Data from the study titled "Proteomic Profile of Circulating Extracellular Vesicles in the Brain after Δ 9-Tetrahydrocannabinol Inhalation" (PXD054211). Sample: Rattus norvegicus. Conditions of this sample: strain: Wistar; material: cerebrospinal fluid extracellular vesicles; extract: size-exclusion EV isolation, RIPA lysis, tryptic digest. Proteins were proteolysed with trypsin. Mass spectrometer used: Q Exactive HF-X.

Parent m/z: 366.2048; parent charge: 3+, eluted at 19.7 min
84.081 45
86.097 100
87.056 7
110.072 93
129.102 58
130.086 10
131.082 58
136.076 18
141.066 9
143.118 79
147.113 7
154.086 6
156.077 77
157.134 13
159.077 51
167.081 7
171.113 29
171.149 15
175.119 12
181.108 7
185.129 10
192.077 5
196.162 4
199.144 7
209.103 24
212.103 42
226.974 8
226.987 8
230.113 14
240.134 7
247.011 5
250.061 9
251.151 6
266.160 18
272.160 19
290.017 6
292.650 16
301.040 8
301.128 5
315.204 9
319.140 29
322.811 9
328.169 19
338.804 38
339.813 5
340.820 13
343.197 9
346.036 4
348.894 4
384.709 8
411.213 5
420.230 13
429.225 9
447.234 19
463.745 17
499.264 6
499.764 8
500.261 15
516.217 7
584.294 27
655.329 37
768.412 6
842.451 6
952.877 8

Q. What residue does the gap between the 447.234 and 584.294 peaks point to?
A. The spacing of 137.060 matches histidine (H), whose residue mass is 137.059.

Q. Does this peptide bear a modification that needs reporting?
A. Modifications to report: none.

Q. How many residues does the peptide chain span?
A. Number of residues: 10.

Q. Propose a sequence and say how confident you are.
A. VASALAHKYH
How sure: 0.90

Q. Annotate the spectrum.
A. {"Imm-L/I": 86.097, "Imm-H": 110.072, "a2": 143.118, "y1": 156.077, "AS-CO internal": 131.082, "AS internal": 159.077, "Imm-K-NH3": 84.081, "ASA-H2O internal": 212.103, "y5": 655.329, "y2": 319.140, "b2": 171.113, "y4": 584.294, "AH internal": 209.103, "y3": 447.234, "SAL internal": 272.160, "y5++": 328.169, "HK internal": 266.160, "Imm-Y": 136.076, "y8++": 463.745, "y4++": 292.650, "AHKY internal": 500.261, "ASA internal": 230.113, "AL-CO internal": 157.134, "y7++": 420.230, "AL internal": 185.129, "y3-H2O": 429.225, "ASAL internal": 343.197, "AS-H2O internal": 141.066, "y9++ isotope": 499.764, "y6++": 384.709, "AH-CO internal": 181.108, "b3-H2O": 240.134, "y9++": 499.264, "y6": 768.412, "y2-H2O": 301.128}

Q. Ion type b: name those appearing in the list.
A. b2.

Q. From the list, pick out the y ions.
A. y1, y2, y3, y4, y5, y6, y7, y8 and y9.

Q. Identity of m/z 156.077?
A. m/z 156.077, ion y1, the last residue (H), charge 1+.

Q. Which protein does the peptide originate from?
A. Hemoglobin subunit beta-2 (P11517), residues 138 to 147; number of other genes with the same peptide: 4.